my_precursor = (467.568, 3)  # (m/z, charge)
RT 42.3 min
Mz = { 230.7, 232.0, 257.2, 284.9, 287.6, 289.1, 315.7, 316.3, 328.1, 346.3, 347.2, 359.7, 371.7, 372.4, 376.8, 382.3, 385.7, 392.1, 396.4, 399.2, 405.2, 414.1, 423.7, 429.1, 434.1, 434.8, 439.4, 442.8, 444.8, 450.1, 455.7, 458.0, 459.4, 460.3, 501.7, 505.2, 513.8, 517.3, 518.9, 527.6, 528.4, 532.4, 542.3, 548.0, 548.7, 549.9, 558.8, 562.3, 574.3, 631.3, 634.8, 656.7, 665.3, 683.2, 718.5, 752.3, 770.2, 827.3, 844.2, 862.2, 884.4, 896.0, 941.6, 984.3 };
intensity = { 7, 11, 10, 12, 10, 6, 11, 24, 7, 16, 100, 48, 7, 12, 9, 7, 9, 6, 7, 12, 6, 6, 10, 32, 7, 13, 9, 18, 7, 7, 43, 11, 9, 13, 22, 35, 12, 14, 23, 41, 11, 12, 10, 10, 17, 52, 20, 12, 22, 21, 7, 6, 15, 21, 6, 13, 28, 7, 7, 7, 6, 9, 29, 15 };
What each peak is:
230.7	y_4++
232.0	y_2
257.2	a_4 or b_7++
316.3	y_7++
347.2	y_3
359.7	y_8++
376.8	b_10-H2O++
382.3	b_5-NH3
385.7	b_10++
399.2	b_5
405.2	b_11-H2O++
442.8	b_12++
444.8	y_10++
460.3	y_4
501.7	y_12++
517.3	y_5
518.9	b_14-H2O++
527.6	b_14++
549.9	y_13-H2O++
558.8	y_13++
574.3	y_6
631.3	y_7
634.8	y_15-H2O++
665.3	b_9-H2O
718.5	y_8
827.3	b_11
884.4	b_12
941.6	b_13
Leading candidate: GGGLNGGGLSGGGLN(+0.98)GR
Assignment confidence: 95%
Modified residues: deamidation on N15
Chemical formula: C55H93N21O22
Cleavages seen: 10 of 16
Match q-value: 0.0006
From protein: Uncharacterized protein (NPIL_72661, A0A8X6MMH5)
Position in protein: 125-141
Stretches of unproven order: G1-L4, G8-L9, G16-R17

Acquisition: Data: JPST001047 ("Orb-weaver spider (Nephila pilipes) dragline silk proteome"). Derived from Nephila pilipes. Sample conditions: material: dragline silk. Protease used: trypsin. Tandem mass spectra were obtained on LTQ Orbitrap. Low-resolution MS/MS; allow 0.5 m/z on fragment masses.